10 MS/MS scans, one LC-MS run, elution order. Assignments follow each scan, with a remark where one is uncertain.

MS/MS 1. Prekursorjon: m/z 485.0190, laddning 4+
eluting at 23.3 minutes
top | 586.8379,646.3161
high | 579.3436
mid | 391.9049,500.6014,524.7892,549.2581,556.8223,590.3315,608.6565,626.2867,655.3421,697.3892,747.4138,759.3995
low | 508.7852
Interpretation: IGSSVIAHEVK(cam)LPSGETR [20%]; or IGSSVIAH(cam)EVKLPSGETR [10%]; or IGSSVIAHE(cam)VKLPSGETR [5%]
The doubt is over which residue is modified.
Marked peaks, taking the likeliest candidate: y5 at 549.2581, y6 at 646.3161, y7 at 759.3995, y11^2 at 655.3421, y13^2 at 747.4138, y17^3 at 608.6565

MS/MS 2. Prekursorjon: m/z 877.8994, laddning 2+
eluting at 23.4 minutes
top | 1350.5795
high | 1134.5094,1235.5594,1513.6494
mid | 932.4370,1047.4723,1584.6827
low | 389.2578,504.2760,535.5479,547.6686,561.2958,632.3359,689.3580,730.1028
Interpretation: GLAYDTSDD(cam)QQDITR [35%]; or GLAYDTSDDQQD(cam)ITR [30%]; or GLAYDTSD(cam)DQQDITR [5%]
The doubt is over which residue is modified.
Marked peaks, taking the likeliest candidate: y3 at 389.2578, y4 at 504.2760, y5 at 632.3359, y7 at 932.4370, y8 at 1047.4723, y9 at 1134.5094, y10 at 1235.5594, y11 at 1350.5795, y12 at 1513.6494, y13 at 1584.6827

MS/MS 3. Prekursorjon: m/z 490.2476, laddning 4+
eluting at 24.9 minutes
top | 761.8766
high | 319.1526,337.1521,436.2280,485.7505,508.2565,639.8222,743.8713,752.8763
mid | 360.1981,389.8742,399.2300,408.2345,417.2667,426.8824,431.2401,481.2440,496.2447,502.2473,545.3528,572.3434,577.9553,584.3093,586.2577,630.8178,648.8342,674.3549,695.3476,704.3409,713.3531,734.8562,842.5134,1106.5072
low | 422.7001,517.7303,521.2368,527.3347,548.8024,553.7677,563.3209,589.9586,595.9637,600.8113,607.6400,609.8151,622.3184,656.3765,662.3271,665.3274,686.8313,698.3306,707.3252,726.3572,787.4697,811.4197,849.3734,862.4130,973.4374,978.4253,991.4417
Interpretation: HAQVPEEARELEKELR + an aluminium ion in place of three protons (+23.958 Da) (site open) [90%]
Marked peaks: y5 at 698.3306, y6 at 811.4197, y9^2 at 584.3093, y9^3 at 389.8742, y10^2 at 648.8342, y11^2 at 713.3531, y12^2 at 761.8766, y12^3 at 508.2565, y15^3 at 607.6400, b4 at 436.2280, b6 at 662.3271, b8 at 862.4130, b11^2 at 630.8178, b12^2 at 695.3476, y10-H2O^2 at 639.8222, y11-H2O^2 at 704.3409, y12-H2O^2 at 752.8763, b3-H2O at 319.1526, b8-H2O^2 at 422.7001, b11-NH3^2 at 622.3184, b12-NH3^2 at 686.8313, a4 at 408.2345, p-H2O^4 at 485.7505

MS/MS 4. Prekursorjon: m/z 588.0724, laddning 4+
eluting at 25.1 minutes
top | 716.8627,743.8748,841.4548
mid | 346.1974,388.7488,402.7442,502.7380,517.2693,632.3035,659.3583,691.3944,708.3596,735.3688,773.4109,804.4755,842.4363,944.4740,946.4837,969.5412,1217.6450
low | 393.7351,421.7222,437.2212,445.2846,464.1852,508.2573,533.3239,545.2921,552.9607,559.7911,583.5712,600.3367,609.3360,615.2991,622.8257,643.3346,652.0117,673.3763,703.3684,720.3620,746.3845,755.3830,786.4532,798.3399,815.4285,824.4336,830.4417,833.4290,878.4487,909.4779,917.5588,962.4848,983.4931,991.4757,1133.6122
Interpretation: KGPLHGTLIN(deam)GQYKPLNNLDR [80%]; or KGPLHGTLINGQYKPLN(deam)NLDR [20%]
The doubt is over which residue is modified.
Marked peaks, taking the likeliest candidate: y4 at 517.2693, y7 at 841.4548, y8 at 969.5412, y11^2 at 659.3583, y12^2 at 716.8627, y13^2 at 773.4109, y17^3 at 652.0117, b5 at 533.3239, b7 at 691.3944, b7^2 at 346.1974, b8 at 804.4755, b8^2 at 402.7442, b9 at 917.5588, b12 at 1217.6450, b12^2 at 609.3360, y7-NH3 at 824.4336, y12-NH3^2 at 708.3596, b7-H2O at 673.3763, b8-H2O at 786.4532, b8-H2O^2 at 393.7351, b12-H2O^2 at 600.3367, p-H2O^4 at 583.5712

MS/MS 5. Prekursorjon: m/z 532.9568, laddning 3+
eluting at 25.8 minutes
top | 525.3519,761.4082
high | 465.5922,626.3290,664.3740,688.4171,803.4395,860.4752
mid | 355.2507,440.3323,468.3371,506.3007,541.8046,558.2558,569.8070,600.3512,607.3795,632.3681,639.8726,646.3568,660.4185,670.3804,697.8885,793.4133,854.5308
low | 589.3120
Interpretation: RVVIGYDEGTIM(ox)VK via the M+1 peak [99%]
Marked peaks: y4 at 506.3007, y6 at 664.3740, y7 at 793.4133, b3 at 355.2507, b4 at 468.3371, b5 at 525.3519, b6 at 688.4171, b7 at 803.4395, y6-H2O at 646.3568, a4 at 440.3323, a6 at 660.4185

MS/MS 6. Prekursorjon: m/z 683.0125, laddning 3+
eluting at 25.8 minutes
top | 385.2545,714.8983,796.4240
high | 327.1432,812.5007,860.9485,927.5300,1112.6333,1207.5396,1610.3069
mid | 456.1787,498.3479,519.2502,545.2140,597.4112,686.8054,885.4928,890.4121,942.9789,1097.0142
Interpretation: YYEYSTQK(cam)DSQVIPIR [75%]
Marked peaks: y3 at 385.2545, y4 at 498.3479, y5 at 597.4112, y7 at 812.5007, y8 at 927.5300, y9 at 1112.6333, y12^2 at 714.8983, y13^2 at 796.4240, y14^2 at 860.9485, b3 at 456.1787

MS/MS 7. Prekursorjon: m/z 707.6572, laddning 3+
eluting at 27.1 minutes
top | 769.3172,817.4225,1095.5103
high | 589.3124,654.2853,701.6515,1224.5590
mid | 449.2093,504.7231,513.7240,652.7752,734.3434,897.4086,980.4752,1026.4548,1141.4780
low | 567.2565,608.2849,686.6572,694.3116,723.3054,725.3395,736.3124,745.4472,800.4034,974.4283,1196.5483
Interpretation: RIGFDLDYDEKDSS(fo)YNR [75%]; or RIGFDLDYDEKDS(fo)SYNR [10%]
The doubt is over which residue is modified.
Marked peaks, taking the likeliest candidate: y4 at 567.2565, y5 at 654.2853, y6 at 769.3172, y7 at 897.4086, y7^2 at 449.2093, y8 at 1026.4548, y8^2 at 513.7240, y9 at 1141.4780, y10^2 at 652.7752, b5 at 589.3124, b7 at 817.4225, b8 at 980.4752, b9 at 1095.5103, b10 at 1224.5590, b12^2 at 734.3434, y8-H2O^2 at 504.7231, y16-NH3^2 at 974.4283, b7-NH3 at 800.4034, b12-H2O^2 at 725.3395, p-H2O^3 at 701.6515

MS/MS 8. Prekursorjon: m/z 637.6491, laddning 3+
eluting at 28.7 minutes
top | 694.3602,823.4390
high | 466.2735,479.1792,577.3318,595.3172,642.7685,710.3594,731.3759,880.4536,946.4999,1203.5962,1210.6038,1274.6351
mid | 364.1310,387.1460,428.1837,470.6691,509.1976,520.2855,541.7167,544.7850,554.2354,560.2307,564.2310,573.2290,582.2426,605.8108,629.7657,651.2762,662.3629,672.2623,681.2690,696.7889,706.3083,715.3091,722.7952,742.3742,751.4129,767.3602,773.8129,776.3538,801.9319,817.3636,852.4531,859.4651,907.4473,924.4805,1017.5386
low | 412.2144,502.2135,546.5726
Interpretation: unidentified

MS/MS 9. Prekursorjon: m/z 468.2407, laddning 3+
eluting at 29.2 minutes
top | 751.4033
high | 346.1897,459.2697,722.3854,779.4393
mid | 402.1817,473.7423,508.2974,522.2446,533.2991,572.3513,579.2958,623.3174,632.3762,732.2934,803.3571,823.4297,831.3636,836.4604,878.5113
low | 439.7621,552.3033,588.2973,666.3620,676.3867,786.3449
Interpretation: NLPNPDGVLINGR, carrying an aluminium ion in place of three protons (+23.958 Da) at an undetermined site [40%]
Marked peaks: y3 at 346.1897, y4 at 459.2697, y5 at 572.3513, y11^2 at 588.2973, b7 at 732.2934, b8 at 831.3636, y9-H2O^2 at 473.7423, y11-H2O^2 at 579.2958

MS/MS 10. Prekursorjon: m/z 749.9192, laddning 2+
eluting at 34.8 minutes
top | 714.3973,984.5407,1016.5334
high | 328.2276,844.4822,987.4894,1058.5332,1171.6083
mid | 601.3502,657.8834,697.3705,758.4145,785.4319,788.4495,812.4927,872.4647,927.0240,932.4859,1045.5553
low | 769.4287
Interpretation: TIILAN(deam)SAPWINGK [90%]
Marked peaks: y8 at 872.4647, y9 at 987.4894, y10 at 1058.5332, y11 at 1171.6083, b3 at 328.2276, b7 at 714.3973, b8 at 785.4319, b7-NH3 at 697.3705

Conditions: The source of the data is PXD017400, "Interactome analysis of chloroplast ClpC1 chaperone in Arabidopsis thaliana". Material from Arabidopsis thaliana was analysed. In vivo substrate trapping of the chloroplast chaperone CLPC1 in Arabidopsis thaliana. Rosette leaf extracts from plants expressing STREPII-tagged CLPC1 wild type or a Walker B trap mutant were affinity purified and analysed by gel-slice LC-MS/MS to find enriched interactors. Strep-Tactin XT affinity purification, SDS-PAGE, 6 gel slices per lane, in-gel trypsin digestion, nanoLC C18 100 min gradient, Q Exactive data-dependent MS/MS. Recorded for this sample: material: rosette leaf, StrepTactin affinity eluate. For digestion, trypsin was used. The spectra were recorded on Q Exactive.